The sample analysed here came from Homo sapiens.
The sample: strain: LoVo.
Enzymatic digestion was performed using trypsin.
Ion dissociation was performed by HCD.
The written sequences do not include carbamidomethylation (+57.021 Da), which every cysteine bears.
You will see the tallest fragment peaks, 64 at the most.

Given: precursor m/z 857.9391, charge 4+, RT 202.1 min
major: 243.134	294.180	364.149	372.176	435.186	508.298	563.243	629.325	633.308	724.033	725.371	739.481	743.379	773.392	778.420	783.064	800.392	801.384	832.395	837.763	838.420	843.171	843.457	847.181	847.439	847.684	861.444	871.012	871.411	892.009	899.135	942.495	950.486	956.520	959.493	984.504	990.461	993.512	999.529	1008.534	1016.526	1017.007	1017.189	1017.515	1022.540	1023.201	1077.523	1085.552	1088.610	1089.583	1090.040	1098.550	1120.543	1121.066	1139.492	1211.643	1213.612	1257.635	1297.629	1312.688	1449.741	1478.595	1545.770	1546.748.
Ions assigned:
ion	m/z
int(LE)	243.134
b3	364.149
b4	435.186
b5	563.243
y5	629.325
y13²⁺	725.371
y6	743.379
y14-NH3²⁺	773.392
y7	800.392
y24³⁺	837.763
b7	847.439
y25³⁺	861.444
y8	871.411
y26³⁺	899.135
y18-H2O²⁺	950.486
y18²⁺	959.493
y9	984.504
y19²⁺	1016.526
y29³⁺	1022.540
b31³⁺	1085.552
y10	1098.550
y21²⁺	1120.543
y11	1211.643
y12	1312.688
y13	1449.741
Hits:
1. TDFAQK[+43.0058]LASALAHNPNSGLHTINLAGNPLEDR [0.60]
2. [+43.0058]-TDFAQKLASALAHNPNSGLHTINLAGNPLEDR [0.40]
Organism: Homo sapiens